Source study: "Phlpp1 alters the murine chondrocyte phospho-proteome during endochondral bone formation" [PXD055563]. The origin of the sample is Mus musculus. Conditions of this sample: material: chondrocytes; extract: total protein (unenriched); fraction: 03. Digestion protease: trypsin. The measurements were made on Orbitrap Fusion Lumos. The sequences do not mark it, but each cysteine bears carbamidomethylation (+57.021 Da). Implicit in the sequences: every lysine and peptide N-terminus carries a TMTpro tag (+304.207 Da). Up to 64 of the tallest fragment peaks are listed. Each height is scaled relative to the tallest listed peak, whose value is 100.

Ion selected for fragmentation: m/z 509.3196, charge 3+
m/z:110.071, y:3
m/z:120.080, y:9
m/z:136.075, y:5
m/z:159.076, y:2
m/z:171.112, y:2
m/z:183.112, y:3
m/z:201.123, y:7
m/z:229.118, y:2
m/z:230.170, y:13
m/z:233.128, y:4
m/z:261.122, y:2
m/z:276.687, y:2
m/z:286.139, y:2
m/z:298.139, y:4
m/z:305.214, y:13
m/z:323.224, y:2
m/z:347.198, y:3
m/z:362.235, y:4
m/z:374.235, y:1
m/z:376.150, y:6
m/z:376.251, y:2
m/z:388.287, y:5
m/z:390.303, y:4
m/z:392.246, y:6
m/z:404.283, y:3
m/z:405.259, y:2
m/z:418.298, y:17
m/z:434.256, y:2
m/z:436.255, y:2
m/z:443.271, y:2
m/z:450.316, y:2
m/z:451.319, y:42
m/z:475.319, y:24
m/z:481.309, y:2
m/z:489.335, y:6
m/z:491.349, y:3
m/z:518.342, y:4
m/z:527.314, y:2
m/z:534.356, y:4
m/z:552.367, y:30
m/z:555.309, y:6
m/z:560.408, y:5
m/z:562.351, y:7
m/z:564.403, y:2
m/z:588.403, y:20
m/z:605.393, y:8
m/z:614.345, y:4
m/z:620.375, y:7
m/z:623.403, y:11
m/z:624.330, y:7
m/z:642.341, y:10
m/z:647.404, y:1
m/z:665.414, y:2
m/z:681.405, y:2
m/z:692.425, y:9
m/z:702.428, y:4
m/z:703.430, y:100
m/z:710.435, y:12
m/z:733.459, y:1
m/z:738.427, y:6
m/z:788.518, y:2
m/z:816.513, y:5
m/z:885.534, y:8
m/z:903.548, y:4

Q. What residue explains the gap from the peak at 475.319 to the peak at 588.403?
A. The interval measures 113.084 and matches leucine or isoleucine (L/I), residue mass 113.084.

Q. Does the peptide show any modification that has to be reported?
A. No modification to report.

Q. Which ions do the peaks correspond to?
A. y1 +K at 451.319, y2 +T at 552.367, y2++ at 276.687, y3 +A at 623.403, y4 +S at 710.435, b1 +L at 418.298, b2 +G at 475.319, b3 +L at 588.403, b4 +D at 703.430, b5 +I at 816.513, b6 +S at 903.548, y2-H2O at 534.356, y3-H2O at 605.393, y4-H2O at 692.425, b6-H2O at 885.534, a1 at 390.303, a3 at 560.408, a5 at 788.518, int SA at 159.076, int GL at 171.112, int IS-H2O at 183.112, int IS at 201.123, int LD at 229.118, int GLD at 286.139, whole tag at 305.214

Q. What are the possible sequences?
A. LGLDISATK, 99%

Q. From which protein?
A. Phenylalanine--tRNA ligase beta subunit (Farsb, Q9WUA2), residues 427 to 435.